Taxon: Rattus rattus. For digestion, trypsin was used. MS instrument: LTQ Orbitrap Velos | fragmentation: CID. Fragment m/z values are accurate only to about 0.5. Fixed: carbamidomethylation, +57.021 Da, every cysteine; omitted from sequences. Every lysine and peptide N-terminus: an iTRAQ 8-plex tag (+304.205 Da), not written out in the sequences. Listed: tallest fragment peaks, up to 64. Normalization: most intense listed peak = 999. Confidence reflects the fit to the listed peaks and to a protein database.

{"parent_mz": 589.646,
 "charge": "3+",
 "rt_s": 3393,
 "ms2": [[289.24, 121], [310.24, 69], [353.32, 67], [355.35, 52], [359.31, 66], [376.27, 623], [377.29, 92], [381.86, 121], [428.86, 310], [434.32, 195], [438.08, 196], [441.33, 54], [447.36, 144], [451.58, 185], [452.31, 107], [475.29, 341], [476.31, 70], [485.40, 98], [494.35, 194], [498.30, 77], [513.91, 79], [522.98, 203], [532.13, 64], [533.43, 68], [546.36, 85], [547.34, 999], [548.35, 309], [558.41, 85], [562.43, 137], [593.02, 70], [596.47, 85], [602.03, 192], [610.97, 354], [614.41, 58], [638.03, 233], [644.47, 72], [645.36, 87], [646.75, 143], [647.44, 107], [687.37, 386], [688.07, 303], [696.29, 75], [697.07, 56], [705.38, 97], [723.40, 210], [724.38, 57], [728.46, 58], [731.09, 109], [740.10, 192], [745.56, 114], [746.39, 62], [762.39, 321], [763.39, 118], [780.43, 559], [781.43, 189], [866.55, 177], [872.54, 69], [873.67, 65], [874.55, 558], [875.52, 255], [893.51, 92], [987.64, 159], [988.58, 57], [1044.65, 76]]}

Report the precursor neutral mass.
Multiplying (m/z − 1.00728) by 3 gives a neutral mass of 1765.916 Da.

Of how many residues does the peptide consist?
13 residues long.

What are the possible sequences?
1. EIPTELGM[Oxidation]TVSNR 0.99

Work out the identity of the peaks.
289.24: y2+, 353.32: y6-H2O++, 359.31: y3-NH3+, 376.27: y3+, 377.29: y3+ 13C, 381.86: y7-H2O++, 434.32: b1+, 447.36: y8++, 475.29: y4+, 476.31: y4+ 13C, 485.40: b6-H2O++, 494.35: b6++, 513.91: b7-H2O++, 522.98: b7++, 547.34: b2+, 548.35: b2+ 13C, 558.41: y5-H2O+, 562.43: y10++, 596.47: b8++, 602.03: y11-H2O++, 610.97: y11++, 638.03: b9-H2O++, 644.47: b3+, 646.75: b9++, 687.37: b10-H2O++, 705.38: y6-H2O+, 723.40: y6+, 724.38: y6+ 13C, 731.09: b11-H2O++, 740.10: b11++, 745.56: b4+, 746.39: b4+ 13C, 780.43: y7+, 781.43: y7+ 13C, 874.55: b5+, 875.52: b5+ 13C, 893.51: y8+, 987.64: b6+, 988.58: b6+ 13C, 1044.65: b7+

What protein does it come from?
BRCA1-A complex subunit RAP80 (Uimc1, Q5PQK4, Rattus norvegicus), residues 476 to 488.